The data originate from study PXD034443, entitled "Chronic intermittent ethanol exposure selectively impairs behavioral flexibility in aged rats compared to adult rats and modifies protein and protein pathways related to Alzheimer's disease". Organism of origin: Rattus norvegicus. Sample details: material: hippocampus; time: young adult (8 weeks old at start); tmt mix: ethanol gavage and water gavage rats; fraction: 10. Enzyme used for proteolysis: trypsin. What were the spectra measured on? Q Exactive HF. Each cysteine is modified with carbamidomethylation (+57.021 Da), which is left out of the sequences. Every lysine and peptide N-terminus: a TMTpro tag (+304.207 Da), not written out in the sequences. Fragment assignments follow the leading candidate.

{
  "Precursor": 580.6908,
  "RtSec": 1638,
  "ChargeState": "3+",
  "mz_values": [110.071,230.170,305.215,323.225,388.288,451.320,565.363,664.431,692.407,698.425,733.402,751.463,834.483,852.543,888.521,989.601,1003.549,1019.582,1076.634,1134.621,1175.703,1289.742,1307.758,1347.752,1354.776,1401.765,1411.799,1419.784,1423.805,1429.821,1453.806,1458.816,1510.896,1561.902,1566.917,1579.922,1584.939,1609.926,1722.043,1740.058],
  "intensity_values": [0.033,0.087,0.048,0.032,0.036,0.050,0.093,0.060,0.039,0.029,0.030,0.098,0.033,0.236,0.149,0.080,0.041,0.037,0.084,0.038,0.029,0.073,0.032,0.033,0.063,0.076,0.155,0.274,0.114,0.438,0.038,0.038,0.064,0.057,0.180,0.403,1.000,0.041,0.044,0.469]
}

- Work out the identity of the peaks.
  y1	451.320
y2	565.363
y3	664.431
y4	751.463
y5	888.521
y6	1003.549
b2	852.543
b3	989.601
b4	1076.634
b5	1175.703
b6	1289.742
p	1740.058
imm(H)	110.071
intact tag	305.215

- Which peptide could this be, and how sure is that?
  KDHSVNK
Estimated probability: 99%
Not ruled out: -

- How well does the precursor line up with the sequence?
  The m/z calculates to 580.6910, so the error is -0.3 ppm.

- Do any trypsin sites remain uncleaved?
  1, on the C-terminal side of K1.